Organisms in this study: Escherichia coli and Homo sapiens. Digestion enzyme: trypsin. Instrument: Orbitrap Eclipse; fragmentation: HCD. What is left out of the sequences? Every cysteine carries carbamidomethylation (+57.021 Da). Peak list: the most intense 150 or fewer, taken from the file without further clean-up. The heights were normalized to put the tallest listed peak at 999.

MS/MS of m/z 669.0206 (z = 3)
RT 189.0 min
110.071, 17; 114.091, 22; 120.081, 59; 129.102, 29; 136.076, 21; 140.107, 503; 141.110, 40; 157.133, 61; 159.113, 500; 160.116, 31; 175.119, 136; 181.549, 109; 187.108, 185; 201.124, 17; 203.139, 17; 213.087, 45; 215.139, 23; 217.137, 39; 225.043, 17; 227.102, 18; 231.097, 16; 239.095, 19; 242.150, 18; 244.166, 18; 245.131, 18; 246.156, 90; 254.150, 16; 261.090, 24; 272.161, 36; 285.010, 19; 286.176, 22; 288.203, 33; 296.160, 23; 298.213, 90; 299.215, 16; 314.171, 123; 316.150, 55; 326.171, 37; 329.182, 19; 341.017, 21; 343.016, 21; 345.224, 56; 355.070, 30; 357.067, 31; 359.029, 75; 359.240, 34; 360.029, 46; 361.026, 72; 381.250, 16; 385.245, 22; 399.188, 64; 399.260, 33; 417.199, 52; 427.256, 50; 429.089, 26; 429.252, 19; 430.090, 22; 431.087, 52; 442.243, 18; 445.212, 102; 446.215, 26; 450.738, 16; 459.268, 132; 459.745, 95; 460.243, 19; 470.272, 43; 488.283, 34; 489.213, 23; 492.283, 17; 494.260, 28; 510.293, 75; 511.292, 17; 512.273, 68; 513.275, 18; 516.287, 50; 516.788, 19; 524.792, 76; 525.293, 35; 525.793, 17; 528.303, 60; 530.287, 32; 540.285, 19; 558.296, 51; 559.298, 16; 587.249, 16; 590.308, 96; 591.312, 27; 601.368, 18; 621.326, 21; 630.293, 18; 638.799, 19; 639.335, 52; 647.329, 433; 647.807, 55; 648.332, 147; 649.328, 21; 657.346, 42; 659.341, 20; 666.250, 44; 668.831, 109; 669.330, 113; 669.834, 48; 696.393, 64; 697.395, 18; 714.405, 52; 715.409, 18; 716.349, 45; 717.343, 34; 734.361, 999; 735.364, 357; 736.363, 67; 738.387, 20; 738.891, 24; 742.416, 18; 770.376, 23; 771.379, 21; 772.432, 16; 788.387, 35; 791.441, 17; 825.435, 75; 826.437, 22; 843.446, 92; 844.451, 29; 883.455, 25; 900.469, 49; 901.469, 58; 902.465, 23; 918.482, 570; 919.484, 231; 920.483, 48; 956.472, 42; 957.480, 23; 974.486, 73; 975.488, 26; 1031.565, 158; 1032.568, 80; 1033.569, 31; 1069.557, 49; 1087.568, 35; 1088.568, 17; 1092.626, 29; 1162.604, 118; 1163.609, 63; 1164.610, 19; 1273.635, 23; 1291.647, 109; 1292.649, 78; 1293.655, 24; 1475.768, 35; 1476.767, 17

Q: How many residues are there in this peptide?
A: Its length is 17 residues.

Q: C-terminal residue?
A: The residue is arginine (R).

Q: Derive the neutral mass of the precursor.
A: 2004.040 Da, from (m/z − 1.00728) × 3.

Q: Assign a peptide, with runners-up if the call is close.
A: SVETLK(prop)EMIK(prop)SGMNVAR
Estimated confidence: probable

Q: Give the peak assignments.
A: 159.113 (a(2)) | 160.116 (a(2) iso1) | 175.119 (y(1)) | 187.108 (b(2)) | 213.087 (int(ET-18)) | 215.139 (int(TL)) | 217.137 (int(MI-28)) | 231.097 (int(ET)) | 244.166 (int(K(prop)S-28)) | 245.131 (int(MI)) | 246.156 (y(2)) | 254.150 (int(K(prop)S-18)) | 261.090 (int(EM)) | 272.161 (int(K(prop)S)) | 286.176 (int(K(prop)E-28)) | 296.160 (int(K(prop)E-18)) | 298.213 (int(LK(prop))) | 299.215 (int(LK(prop)) iso1) | 314.171 (int(K(prop)E)) | 316.150 (b(3)) | 329.182 (int(K(prop)SG)) | 345.224 (y(3)) | 381.250 (int(TLK(prop)-18)) | 385.245 (int(IK(prop)S)) | 399.188 (b(4)-18) | 399.260 (int(TLK(prop))) | 417.199 (b(4)) | 427.256 (int(LK(prop)E)) | 429.252 (int(MIK(prop))) | 442.243 (y(4)-17) | 445.212 (int(K(prop)EM)) | 446.215 (int(K(prop)EM) iso1) | 450.738 (y(8)-18^2) | 459.268 (y(4)) | 459.745 (y(8)^2) | 460.243 (y(8)^2 iso1) | 512.273 (b(5)-18) | 513.275 (b(5)-18 iso1) | 516.287 (y(9)^2) | 516.788 (y(9)^2 iso1) | 528.303 (int(ETLK(prop))) | 530.287 (b(5)) | 558.296 (int(LK(prop)EM)) | 559.298 (int(LK(prop)EM) iso1) | 590.308 (y(5)) | 591.312 (y(5) iso1) | 647.329 (y(6)) | 648.332 (y(6) iso1) | 696.393 (b(6)-18) | 697.395 (b(6)-18 iso1) | 714.405 (b(6)) | 715.409 (b(6) iso1) | 716.349 (y(7)-18) | 734.361 (y(7)) | 735.364 (y(7) iso1) | 736.363 (y(7) iso2) | 738.387 (y(12)^2) | 738.891 (y(12)^2 iso1) | 825.435 (b(7)-18) | 826.437 (b(7)-18 iso1) | 843.446 (b(7)) | 844.451 (b(7) iso1) | 900.469 (y(8)-18) | 918.482 (y(8)) | 919.484 (y(8) iso1) | 920.483 (y(8) iso2) | 956.472 (b(8)-18) | 957.480 (b(8)-18 iso1) | 974.486 (b(8)) | 975.488 (b(8) iso1) | 1031.565 (y(9)) | 1032.568 (y(9) iso1) | 1033.569 (y(9) iso2) | 1069.557 (b(9)-18) | 1087.568 (b(9)) | 1088.568 (b(9) iso1) | 1162.604 (y(10)) | 1163.609 (y(10) iso1) | 1164.610 (y(10) iso2) | 1273.635 (y(11)-18) | 1291.647 (y(11)) | 1292.649 (y(11) iso1) | 1293.655 (y(11) iso2) | 1475.768 (y(12)) | 1476.767 (y(12) iso1)

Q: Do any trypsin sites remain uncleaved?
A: Count: 0.